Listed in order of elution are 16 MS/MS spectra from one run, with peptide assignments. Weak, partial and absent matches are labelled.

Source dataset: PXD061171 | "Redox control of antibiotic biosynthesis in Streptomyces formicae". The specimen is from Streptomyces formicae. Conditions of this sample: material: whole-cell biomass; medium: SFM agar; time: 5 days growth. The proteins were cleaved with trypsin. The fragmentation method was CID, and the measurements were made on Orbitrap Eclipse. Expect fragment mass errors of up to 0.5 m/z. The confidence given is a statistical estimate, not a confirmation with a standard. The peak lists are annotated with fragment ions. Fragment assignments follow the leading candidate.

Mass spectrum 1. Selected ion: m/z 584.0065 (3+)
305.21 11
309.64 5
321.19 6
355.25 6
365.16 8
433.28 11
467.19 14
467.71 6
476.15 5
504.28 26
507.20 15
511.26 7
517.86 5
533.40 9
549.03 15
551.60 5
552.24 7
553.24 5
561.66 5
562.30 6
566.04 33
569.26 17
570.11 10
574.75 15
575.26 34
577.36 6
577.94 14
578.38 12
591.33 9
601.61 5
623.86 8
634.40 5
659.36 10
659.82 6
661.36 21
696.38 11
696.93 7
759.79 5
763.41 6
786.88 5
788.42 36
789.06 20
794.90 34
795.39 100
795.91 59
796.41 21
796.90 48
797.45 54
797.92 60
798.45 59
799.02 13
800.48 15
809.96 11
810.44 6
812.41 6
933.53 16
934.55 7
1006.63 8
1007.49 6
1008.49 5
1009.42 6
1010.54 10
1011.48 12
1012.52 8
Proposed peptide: unassigned

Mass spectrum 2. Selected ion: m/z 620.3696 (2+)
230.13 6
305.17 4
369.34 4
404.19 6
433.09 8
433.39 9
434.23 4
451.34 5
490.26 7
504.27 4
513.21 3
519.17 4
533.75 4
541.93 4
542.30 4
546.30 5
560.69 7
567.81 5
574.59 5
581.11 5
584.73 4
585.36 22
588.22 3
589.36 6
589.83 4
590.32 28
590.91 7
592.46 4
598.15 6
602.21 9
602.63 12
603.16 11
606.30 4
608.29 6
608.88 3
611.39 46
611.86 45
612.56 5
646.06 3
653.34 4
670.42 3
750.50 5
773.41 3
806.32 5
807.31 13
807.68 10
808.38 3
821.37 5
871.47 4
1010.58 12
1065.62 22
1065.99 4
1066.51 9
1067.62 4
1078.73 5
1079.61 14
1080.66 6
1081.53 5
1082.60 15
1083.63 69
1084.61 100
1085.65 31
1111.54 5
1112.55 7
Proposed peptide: no confident match

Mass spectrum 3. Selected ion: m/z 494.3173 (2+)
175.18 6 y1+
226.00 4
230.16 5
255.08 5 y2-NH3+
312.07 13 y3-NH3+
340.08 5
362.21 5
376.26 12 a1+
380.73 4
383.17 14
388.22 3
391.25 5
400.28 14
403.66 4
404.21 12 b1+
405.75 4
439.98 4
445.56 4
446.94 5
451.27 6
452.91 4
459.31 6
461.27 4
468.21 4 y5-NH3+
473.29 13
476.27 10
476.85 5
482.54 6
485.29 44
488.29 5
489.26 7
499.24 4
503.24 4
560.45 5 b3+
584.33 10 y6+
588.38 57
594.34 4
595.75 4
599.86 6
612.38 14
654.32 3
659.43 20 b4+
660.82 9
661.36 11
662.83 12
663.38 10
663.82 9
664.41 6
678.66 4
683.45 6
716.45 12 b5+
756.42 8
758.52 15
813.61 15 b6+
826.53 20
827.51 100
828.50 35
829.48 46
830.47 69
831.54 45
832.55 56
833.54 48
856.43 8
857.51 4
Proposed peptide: (tmtpro)-VVGVGPR, 80%; else (tmtpro)-ALVPAGR, 5%
Different peptides fit this precursor.

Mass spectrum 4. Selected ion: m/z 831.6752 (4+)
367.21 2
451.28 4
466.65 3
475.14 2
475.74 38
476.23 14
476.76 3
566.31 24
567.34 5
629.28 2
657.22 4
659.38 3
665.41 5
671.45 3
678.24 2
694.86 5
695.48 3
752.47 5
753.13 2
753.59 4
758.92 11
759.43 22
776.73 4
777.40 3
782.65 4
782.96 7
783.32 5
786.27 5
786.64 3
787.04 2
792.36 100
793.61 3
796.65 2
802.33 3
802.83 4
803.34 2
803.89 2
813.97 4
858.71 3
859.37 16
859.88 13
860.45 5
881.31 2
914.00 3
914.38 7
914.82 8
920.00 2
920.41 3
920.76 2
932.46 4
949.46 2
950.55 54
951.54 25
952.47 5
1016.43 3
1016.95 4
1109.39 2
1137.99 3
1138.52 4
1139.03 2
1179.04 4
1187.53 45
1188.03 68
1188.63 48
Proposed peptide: unidentified

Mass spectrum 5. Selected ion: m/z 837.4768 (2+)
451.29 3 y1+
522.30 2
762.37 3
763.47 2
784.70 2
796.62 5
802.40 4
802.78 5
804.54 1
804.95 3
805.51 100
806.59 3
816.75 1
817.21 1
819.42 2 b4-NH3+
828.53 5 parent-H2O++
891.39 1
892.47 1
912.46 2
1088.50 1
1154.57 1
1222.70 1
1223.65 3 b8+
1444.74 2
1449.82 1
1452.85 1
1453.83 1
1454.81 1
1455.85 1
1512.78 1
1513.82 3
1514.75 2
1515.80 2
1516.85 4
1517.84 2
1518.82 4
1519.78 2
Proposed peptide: (tmtpro)-VREFSDNAK(tmtpro), 40%; else (tmtpro)-SQLEEM(ox)LAK(tmtpro) via the M+1 peak, 15%
Different peptides fit this precursor.

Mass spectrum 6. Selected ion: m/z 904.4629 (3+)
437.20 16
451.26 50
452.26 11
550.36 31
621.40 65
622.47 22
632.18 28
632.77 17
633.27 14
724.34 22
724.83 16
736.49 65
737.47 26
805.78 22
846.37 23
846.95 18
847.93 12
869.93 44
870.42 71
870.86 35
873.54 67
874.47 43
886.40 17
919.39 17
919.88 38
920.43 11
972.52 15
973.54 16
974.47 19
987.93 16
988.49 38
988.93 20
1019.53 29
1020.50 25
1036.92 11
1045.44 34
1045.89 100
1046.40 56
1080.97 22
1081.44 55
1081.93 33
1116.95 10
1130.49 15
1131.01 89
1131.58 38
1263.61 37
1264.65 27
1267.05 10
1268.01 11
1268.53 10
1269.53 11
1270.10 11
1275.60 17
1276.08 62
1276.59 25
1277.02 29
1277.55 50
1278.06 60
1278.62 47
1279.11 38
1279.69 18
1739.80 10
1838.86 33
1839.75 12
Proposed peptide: not identified

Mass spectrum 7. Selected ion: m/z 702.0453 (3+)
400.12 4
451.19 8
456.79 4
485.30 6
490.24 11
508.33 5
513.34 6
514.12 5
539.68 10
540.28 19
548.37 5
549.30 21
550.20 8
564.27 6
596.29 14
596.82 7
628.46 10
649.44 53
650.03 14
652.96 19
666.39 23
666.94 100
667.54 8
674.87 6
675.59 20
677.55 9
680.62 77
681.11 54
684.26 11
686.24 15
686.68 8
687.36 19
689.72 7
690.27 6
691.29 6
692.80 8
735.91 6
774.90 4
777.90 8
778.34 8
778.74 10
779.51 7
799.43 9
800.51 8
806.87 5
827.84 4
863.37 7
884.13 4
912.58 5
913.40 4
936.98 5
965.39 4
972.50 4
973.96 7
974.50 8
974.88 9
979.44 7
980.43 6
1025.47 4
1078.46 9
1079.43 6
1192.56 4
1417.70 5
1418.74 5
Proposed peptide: unassigned

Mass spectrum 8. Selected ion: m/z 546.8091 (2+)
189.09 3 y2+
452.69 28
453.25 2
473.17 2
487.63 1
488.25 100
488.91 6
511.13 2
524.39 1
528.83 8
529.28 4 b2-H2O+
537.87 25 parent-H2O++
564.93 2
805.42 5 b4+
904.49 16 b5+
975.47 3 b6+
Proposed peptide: (tmtpro)-ELEEVAV, 80%

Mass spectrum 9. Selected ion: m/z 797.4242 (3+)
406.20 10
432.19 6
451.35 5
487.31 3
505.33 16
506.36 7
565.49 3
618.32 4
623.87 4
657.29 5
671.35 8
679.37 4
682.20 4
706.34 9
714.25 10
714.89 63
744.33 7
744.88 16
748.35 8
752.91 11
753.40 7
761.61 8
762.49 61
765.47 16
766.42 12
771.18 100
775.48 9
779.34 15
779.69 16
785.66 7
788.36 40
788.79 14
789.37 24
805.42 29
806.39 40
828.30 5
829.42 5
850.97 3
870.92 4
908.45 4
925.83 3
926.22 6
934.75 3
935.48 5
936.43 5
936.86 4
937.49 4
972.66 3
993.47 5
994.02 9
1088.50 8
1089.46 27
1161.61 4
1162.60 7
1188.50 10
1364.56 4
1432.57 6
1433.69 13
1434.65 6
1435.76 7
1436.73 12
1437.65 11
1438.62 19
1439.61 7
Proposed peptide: no peptide assigned

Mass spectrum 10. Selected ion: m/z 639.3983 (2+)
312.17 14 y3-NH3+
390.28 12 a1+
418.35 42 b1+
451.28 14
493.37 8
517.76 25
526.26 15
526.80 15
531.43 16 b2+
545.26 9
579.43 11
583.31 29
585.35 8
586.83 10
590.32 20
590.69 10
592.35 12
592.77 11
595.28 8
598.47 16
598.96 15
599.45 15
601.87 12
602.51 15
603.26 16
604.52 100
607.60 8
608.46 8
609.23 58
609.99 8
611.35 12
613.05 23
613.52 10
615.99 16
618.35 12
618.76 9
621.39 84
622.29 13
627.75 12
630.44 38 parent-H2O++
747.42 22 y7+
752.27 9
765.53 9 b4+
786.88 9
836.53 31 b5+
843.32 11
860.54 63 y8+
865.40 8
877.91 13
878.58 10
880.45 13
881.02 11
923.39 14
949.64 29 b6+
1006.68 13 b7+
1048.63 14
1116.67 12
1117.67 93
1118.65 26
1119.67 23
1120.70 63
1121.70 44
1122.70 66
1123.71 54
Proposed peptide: (tmtpro)-IIYAAIGPR, 85%
Formula: C54[13C]7H101N13[15N]2O14
Backbone bonds with an ion: 6 of 8
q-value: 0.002
Protein's organism: Streptomyces formicae

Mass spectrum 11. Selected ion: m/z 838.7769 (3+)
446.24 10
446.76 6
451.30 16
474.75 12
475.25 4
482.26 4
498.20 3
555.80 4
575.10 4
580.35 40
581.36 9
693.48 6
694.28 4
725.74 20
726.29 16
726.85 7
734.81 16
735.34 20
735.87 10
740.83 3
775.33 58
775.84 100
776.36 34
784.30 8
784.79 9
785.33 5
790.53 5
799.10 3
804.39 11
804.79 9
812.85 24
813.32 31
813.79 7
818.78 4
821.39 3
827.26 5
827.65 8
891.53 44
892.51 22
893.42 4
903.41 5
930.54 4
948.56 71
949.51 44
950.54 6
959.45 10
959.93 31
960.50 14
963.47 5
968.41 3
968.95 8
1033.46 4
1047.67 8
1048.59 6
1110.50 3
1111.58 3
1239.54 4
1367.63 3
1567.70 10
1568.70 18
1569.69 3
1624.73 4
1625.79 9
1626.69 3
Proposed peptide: not identified

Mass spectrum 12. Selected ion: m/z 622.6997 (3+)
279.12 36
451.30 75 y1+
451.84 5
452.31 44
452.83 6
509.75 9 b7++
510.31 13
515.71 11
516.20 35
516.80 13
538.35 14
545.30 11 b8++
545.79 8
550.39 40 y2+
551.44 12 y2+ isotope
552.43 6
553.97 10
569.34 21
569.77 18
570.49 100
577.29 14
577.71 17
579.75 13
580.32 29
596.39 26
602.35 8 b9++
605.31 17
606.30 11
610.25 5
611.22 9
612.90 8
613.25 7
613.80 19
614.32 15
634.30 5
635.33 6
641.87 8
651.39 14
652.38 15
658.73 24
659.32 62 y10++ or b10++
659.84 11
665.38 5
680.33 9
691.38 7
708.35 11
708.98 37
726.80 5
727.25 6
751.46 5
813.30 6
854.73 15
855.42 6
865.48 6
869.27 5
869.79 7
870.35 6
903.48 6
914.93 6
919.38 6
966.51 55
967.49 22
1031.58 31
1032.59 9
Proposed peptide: (tmtpro)-EDVLDAAANLVK(tmtpro), 60%

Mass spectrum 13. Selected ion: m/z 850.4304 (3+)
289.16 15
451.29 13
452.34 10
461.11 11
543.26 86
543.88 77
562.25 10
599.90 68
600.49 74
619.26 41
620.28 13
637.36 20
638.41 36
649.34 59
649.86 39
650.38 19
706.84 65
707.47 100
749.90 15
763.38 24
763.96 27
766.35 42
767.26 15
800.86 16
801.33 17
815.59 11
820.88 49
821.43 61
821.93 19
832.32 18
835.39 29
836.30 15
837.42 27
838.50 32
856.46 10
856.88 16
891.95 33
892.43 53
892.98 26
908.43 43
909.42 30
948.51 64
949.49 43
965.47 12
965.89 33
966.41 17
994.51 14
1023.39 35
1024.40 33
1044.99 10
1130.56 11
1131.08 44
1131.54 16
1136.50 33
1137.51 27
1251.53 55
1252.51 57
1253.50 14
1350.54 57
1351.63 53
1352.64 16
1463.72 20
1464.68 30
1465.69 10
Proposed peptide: unknown

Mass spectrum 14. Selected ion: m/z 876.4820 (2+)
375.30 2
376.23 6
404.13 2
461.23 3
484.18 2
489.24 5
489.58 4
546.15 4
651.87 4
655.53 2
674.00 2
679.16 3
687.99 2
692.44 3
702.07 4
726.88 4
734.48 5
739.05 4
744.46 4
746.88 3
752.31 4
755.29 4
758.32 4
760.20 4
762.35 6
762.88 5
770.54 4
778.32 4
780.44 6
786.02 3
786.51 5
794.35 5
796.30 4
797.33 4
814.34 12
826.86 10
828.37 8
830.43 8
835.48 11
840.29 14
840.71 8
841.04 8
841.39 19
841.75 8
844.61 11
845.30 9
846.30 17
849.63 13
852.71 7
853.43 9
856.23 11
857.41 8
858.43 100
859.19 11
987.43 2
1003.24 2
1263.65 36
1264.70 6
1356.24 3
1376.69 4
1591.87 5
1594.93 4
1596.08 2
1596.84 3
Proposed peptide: not identified

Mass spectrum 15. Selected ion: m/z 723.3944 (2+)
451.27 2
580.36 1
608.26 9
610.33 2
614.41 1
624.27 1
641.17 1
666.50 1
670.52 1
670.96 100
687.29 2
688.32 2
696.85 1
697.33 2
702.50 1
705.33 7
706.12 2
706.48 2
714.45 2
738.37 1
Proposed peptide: unknown

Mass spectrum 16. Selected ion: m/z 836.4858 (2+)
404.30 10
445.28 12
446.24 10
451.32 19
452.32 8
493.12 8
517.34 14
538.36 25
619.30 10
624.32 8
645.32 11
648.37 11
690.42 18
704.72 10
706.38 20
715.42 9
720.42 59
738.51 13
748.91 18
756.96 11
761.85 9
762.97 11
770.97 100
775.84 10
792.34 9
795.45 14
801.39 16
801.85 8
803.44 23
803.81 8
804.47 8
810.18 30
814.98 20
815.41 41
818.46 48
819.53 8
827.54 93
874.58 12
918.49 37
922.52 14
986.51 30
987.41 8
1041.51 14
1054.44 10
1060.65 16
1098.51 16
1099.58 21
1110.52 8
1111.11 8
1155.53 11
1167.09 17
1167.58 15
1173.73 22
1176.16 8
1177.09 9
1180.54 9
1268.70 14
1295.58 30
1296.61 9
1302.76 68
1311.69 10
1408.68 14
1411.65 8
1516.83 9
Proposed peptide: unassigned